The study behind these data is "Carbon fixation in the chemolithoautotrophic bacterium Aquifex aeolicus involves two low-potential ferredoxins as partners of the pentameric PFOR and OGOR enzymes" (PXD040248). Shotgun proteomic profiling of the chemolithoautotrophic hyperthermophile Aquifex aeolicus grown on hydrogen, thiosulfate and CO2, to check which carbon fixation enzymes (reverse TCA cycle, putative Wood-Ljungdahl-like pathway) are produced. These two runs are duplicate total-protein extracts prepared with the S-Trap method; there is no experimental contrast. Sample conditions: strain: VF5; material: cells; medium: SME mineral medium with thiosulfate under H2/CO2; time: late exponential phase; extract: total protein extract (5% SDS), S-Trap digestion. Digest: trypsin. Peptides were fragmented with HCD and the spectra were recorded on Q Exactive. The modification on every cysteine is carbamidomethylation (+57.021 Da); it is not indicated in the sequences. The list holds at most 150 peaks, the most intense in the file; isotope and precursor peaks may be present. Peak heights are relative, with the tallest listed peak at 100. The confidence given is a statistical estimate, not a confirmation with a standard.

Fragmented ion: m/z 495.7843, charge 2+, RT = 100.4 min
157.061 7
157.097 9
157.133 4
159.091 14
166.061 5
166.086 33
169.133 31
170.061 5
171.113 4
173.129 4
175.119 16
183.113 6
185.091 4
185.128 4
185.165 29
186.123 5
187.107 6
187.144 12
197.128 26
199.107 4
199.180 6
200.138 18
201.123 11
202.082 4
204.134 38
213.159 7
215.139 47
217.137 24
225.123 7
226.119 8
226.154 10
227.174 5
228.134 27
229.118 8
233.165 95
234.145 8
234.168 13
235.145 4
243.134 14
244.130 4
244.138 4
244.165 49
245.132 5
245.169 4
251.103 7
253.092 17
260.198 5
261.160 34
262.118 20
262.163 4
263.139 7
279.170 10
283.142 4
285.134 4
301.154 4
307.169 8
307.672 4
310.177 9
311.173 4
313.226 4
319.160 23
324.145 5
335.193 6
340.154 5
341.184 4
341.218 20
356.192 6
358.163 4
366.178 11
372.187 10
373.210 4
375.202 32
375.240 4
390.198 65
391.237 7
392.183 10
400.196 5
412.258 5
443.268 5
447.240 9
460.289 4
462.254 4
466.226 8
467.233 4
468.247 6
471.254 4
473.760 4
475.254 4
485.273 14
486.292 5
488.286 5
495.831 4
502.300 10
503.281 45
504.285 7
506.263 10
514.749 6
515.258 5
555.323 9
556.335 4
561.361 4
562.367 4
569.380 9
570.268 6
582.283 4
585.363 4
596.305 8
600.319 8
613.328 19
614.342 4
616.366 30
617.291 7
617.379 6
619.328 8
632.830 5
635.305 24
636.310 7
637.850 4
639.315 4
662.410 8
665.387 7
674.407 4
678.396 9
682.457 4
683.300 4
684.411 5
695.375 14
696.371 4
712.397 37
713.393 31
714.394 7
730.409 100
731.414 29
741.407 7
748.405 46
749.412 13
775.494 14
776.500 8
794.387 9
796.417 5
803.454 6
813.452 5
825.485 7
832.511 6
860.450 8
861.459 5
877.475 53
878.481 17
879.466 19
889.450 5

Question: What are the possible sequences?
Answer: IFNLIADGK (prob. 99%)

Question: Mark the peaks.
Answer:
  204.134 y2 +GK
  319.160 y3 +D
  390.198 y4 +A
  503.281 y5 +I
  616.366 y6 +L
  730.409 y7 +N
  877.475 y8 +F
  261.160 b2 +IF
  375.202 b3 +N
  488.286 b4 +L
  186.123 y2-H2O
  187.107 y2-NH3
  301.154 y3-H2O
  372.187 y4-H2O
  485.273 y5-H2O
  712.397 y7-H2O
  860.450 y8-NH3
  233.165 a2
  460.289 a4
  341.218 int(NLI)
  234.168 a2 isotope
  262.163 b2 isotope
  504.285 y5 isotope
  731.414 y7 isotope
  861.459 y8-NH3 isotope
  878.481 y8 isotope

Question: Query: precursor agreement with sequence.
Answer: The m/z calculates to 495.7846, so the error is -0.5 ppm.

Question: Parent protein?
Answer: Valine--tRNA ligase (valS, O67411), residues 615 to 623.

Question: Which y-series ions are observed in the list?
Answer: y2, y3, y4, y5, y6, y7 and y8.